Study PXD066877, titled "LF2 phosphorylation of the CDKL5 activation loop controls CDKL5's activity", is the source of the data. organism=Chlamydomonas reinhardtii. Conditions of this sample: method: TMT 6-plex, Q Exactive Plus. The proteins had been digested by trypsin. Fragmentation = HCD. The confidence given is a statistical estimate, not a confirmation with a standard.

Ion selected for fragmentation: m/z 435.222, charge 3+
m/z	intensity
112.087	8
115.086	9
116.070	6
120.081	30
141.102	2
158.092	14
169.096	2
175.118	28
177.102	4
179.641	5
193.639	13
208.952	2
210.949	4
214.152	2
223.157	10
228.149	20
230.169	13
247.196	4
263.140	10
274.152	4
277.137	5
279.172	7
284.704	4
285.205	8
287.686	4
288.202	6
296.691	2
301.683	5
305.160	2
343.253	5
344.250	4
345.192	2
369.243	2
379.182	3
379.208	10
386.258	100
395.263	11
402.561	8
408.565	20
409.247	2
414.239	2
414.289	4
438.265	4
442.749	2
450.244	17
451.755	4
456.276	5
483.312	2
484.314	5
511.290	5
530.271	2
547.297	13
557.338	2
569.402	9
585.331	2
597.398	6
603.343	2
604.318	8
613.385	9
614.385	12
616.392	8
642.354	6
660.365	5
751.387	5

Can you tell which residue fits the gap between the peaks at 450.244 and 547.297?
Gap 97.053: proline (P), residue mass 97.053.

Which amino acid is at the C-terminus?
R, that is, arginine.

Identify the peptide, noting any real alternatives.
#1 (+229.16)-RS(+79.97)FGPAGFR 0.99

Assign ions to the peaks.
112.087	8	R-NH3 immonium
115.086	9	none
116.070	6	none
120.081	30	F immonium
141.102	2	none
158.092	14	y1-NH3
169.096	2	none
175.118	28	y1
177.102	4	none
179.641	5	none
193.639	13	b1(2+)
208.952	2	none
210.949	4	none
214.152	2	none
223.157	10	none
228.149	20	b2-H3PO4(2+)
230.169	13	tag ion
247.196	4	none
263.140	10	none
274.152	4	y5(2+)
277.137	5	b2(2+)
279.172	7	none
284.704	4	none
285.205	8	none
287.686	4	none
288.202	6	none
296.691	2	none
301.683	5	b3-H3PO4(2+)
305.160	2	y2-NH3
343.253	5	none
344.250	4	none
345.192	2	none
369.243	2	none
379.182	3	b4(2+)
379.208	10	y3
386.258	100	none
395.263	11	none
402.561	8	p-H3PO4(3+)
408.565	20	none
409.247	2	none
414.239	2	b6-H3PO4(2+)
414.289	4	none
438.265	4	none
442.749	2	b7-H3PO4(2+)
450.244	17	y4
451.755	4	none
456.276	5	none
483.312	2	none
484.314	5	none
511.290	5	none
530.271	2	y5-NH3
547.297	13	y5
557.338	2	none
569.402	9	none
585.331	2	none
597.398	6	none
603.343	2	none
604.318	8	y6
613.385	9	none
614.385	12	none
616.392	8	none
642.354	6	none
660.365	5	none
751.387	5	y7

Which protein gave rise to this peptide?
EF-hand domain-containing protein (CHLRE_16g652400v5, A0A2K3CSY2), residues 2842 to 2850.

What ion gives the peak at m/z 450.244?
Peak at m/z 450.244, assigned y4: the last 4 residues (AGFR), charge 1+.

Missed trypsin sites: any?
1, on the C-terminal side of R1.

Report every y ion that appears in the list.
y1, y3, y4, y5, y6 and y7.